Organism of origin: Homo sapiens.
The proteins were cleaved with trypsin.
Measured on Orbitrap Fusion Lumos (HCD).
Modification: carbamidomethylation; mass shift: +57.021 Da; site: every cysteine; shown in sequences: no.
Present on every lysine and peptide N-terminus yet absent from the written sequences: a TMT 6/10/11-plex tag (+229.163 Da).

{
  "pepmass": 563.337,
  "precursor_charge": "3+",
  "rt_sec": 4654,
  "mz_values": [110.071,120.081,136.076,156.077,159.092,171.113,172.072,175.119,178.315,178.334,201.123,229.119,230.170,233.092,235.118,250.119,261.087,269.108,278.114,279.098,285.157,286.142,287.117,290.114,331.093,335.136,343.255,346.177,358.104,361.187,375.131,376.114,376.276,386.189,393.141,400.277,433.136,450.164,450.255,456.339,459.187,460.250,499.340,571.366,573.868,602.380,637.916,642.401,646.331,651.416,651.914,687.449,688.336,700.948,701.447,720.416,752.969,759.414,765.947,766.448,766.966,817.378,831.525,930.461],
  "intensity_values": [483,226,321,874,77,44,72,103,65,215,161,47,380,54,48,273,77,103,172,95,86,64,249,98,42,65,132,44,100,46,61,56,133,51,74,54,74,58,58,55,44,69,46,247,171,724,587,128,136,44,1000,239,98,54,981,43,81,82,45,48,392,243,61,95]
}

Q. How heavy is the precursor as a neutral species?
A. In daltons, 1686.989, from (m/z − 1.00728) × 3.

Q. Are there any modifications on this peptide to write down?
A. No, there is none to report.

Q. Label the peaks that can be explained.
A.
y1	156.077
y2	287.117
y3	386.189
b1	343.255
b2	456.339
b3	571.366
b4	642.401
b6²⁺	573.868
b7²⁺	602.380
b8²⁺	651.914
b9²⁺	701.447
b10²⁺	766.966
y2-H2O	269.108
int(ID-CO)	201.123
int(ID)	229.119
imm(H)	110.071
imm(F)	120.081
intact tag	230.170

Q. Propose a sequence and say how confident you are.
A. LIDAFKGVVMH
Estimated probability: 99%
Close rivals: nothing close

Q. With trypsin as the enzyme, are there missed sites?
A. 1, C-terminal to K6.

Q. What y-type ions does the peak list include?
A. y1, y2 and y3.

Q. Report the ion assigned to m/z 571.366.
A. It is b3 at m/z 571.366: the first 3 residues (LID), charge 1+.

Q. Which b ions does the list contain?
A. b1, b2, b3, b4, b6, b7, b8, b9 and b10.